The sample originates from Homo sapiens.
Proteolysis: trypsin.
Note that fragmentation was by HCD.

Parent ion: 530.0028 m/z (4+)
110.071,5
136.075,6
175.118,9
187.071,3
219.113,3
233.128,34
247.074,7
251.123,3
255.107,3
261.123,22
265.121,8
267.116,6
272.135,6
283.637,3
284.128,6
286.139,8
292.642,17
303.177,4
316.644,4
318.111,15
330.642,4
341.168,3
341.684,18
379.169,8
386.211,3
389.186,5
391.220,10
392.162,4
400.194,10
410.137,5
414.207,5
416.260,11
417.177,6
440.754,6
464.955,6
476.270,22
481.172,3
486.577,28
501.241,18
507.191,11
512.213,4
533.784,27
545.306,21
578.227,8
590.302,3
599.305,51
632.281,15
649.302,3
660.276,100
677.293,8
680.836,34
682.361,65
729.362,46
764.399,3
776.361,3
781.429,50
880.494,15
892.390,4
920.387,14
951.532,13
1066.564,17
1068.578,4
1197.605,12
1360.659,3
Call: DRQEMPYMDAVVHEIQR (confidence 99%)
Mods: none; Theoretical neutral mass: 2115.9830 Da; Error: -0.4 ppm; Bonds covered: 15 of 16; Organism: Homo sapiens
What each peak is:
ion	m/z
b5	660.276
y5	682.361
y10(2+)	599.305
y6	781.429
y12(2+)	729.362
y11(2+)	680.836
int PY-CO	233.128
y12(3+)	486.577
y9(2+)	533.784
y8(2+)	476.270
int PY	261.123
y4	545.306
y5(2+)	341.684
y9	1066.564
y7	880.494
a5	632.281
int MDA	318.111
b7	920.387
y8	951.532
y10	1197.605
y3	416.260
int PYMD	507.191
y6(2+)	391.220
b3	400.194
y1	175.118
int PYMDA	578.227
int DAV	286.139
b4(2+)	265.121
b6(2+)	379.169
int PYMDAV	677.293
int MD	247.074
y7(2+)	440.754
int MDAV	417.177
b2	272.135
imm Y	136.075
int YMD	410.137
int RQE	414.207
imm H	110.071
int MPY	392.162
y2	303.177
a7	892.390
b4-NH3	512.213
b5(2+)	330.642
int YMDA	481.172
int DA	187.071
y11	1360.659
y6-NH3	764.399
y10-H2O(2+)	590.302
b2-NH3	255.107